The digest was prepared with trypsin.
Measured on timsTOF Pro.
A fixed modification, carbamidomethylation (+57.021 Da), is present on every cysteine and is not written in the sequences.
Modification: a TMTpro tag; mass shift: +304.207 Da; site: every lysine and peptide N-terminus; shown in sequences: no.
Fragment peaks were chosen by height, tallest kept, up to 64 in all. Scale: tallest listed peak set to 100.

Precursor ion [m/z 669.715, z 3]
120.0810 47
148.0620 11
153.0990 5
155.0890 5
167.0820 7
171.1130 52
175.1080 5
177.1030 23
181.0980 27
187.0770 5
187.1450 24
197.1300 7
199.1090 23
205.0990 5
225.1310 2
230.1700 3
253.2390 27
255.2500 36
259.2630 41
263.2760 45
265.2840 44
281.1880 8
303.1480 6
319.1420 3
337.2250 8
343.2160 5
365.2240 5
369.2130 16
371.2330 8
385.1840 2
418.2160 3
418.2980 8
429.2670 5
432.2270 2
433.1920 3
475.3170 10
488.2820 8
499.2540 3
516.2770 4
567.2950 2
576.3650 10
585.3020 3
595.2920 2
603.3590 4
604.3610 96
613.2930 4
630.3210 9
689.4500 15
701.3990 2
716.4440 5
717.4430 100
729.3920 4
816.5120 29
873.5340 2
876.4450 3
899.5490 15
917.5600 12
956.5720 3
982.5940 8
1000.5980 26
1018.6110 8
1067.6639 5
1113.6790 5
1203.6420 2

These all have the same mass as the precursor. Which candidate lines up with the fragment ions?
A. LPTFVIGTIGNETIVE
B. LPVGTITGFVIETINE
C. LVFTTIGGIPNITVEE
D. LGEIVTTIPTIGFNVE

D
The number of matched b and y ions is 2 for A, 2 for B, 2 for C and 9 for D.

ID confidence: 99%
Fragment assignments: 120.0810: immonium F, 148.0620: y1, 171.1130: IG internal, 181.0980: PT-18 internal, 199.1090: PT internal, 319.1420: GFN internal, 369.2130: PTIG internal, 418.2980: b1, 475.3170: b2, 516.2770: PTIGF internal, 576.3650: a3, 604.3610: b3, 630.3210: PTIGFN internal, 689.4500: a4, 717.4430: b4, 816.5120: b5, 876.4450: y8, 899.5490: b6-18, 917.5600: b6, 1000.5980: b7-18, 1018.6110: b7, 1113.6790: b8-18